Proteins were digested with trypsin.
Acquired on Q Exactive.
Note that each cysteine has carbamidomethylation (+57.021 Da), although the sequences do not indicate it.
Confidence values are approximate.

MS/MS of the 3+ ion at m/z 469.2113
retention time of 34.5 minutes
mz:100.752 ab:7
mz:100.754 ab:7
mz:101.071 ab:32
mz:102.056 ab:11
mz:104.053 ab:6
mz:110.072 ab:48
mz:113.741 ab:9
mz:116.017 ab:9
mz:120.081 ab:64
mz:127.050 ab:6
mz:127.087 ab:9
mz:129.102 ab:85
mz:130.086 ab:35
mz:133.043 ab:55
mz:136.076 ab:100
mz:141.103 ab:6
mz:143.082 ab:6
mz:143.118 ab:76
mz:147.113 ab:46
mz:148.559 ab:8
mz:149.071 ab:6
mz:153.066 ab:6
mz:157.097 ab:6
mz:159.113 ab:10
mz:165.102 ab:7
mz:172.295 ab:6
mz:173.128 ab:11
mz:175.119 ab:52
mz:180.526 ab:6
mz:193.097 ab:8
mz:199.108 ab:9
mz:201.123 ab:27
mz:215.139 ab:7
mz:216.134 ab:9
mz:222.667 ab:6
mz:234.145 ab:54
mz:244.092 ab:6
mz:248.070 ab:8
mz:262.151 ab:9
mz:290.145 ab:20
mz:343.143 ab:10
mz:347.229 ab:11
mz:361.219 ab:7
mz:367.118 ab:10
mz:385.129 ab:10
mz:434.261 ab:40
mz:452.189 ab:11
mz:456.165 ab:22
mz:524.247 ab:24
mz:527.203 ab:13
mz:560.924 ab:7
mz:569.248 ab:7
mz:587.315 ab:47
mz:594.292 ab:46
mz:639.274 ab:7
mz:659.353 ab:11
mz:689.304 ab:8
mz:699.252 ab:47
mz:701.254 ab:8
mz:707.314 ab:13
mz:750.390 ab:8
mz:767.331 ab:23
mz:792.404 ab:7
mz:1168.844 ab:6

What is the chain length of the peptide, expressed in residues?
The peptide is 13 residues long.

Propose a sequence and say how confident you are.
CSHAAGDICSLSK
ID confidence: 0.99

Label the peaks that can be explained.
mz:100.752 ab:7 n/a
mz:100.754 ab:7 n/a
mz:101.071 ab:32 n/a
mz:102.056 ab:11 n/a
mz:104.053 ab:6 n/a
mz:110.072 ab:48 imm. H
mz:113.741 ab:9 n/a
mz:116.017 ab:9 n/a
mz:120.081 ab:64 n/a
mz:127.050 ab:6 n/a
mz:127.087 ab:9 n/a
mz:129.102 ab:85 y1-H2O
mz:130.086 ab:35 y1-NH3
mz:133.043 ab:55 a1
mz:136.076 ab:100 n/a
mz:141.103 ab:6 n/a
mz:143.082 ab:6 n/a
mz:143.118 ab:76 n/a
mz:147.113 ab:46 y1
mz:148.559 ab:8 n/a
mz:149.071 ab:6 n/a
mz:153.066 ab:6 n/a
mz:157.097 ab:6 n/a
mz:159.113 ab:10 n/a
mz:165.102 ab:7 n/a
mz:172.295 ab:6 n/a
mz:173.128 ab:11 n/a
mz:175.119 ab:52 n/a
mz:180.526 ab:6 n/a
mz:193.097 ab:8 n/a
mz:199.108 ab:9 n/a
mz:201.123 ab:27 n/a
mz:215.139 ab:7 n/a
mz:216.134 ab:9 y2-H2O
mz:222.667 ab:6 n/a
mz:234.145 ab:54 y2
mz:244.092 ab:6 int AGD
mz:248.070 ab:8 b2
mz:262.151 ab:9 n/a
mz:290.145 ab:20 n/a
mz:343.143 ab:10 n/a
mz:347.229 ab:11 y3
mz:361.219 ab:7 n/a
mz:367.118 ab:10 b3-H2O
mz:385.129 ab:10 b3
mz:434.261 ab:40 y4
mz:452.189 ab:11 n/a
mz:456.165 ab:22 b4
mz:524.247 ab:24 n/a
mz:527.203 ab:13 b5
mz:560.924 ab:7 n/a
mz:569.248 ab:7 n/a
mz:587.315 ab:47 n/a
mz:594.292 ab:46 y5
mz:639.274 ab:7 n/a
mz:659.353 ab:11 n/a
mz:689.304 ab:8 n/a
mz:699.252 ab:47 b7
mz:701.254 ab:8 n/a
mz:707.314 ab:13 n/a
mz:750.390 ab:8 n/a
mz:767.331 ab:23 n/a
mz:792.404 ab:7 n/a
mz:1168.844 ab:6 n/a

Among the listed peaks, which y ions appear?
y1, y2, y3, y4 and y5.

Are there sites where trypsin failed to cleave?
No missed sites.